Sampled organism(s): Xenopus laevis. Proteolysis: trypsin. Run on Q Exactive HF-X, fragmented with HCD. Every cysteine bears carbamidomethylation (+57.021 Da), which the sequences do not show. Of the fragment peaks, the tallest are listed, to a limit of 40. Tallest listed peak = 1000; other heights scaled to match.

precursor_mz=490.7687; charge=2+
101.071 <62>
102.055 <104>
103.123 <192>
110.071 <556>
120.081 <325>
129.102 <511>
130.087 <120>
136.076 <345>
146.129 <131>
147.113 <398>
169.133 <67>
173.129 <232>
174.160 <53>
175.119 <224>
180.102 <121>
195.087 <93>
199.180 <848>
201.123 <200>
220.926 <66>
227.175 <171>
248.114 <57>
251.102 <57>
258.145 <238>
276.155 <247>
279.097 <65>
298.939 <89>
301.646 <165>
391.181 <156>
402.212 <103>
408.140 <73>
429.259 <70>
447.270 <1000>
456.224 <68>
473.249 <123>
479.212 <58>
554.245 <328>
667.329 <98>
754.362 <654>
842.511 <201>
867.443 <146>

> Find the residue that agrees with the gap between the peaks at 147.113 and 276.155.
Difference 129.042, in line with glutamate (E) (residue mass 129.043).

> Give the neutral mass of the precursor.
Applying (m/z − 1.00728) × 2 yields 979.523 Da.

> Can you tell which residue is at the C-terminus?
Lysine, K.

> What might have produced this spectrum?
LLSIYDEK
Conf.: 0.99

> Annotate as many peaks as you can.
- E immonium, 102.06
- y1-H2O, 129.10
- y1-NH3, 130.09
- Y immonium, 136.08
- y1, 147.11
- internal LS-CO, 173.13
- a2, 199.18
- internal LS, 201.12
- b2, 227.18
- internal YD-CO, 251.10
- y2-H2O, 258.15
- y2, 276.16
- internal YD, 279.10
- y3, 391.18
- internal YDE, 408.14
- internal SIYD, 479.21
- y4, 554.25
- y5, 667.33
- y6, 754.36
- y7, 867.44

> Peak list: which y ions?
y1, y2, y3, y4, y5, y6 and y7.

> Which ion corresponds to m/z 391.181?
mz=391.181; ion=y3; description=the last 3 residues (DEK), charge 1+

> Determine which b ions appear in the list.
b2.

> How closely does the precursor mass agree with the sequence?
theoretical_mz=490.7686; error=+0.2 ppm.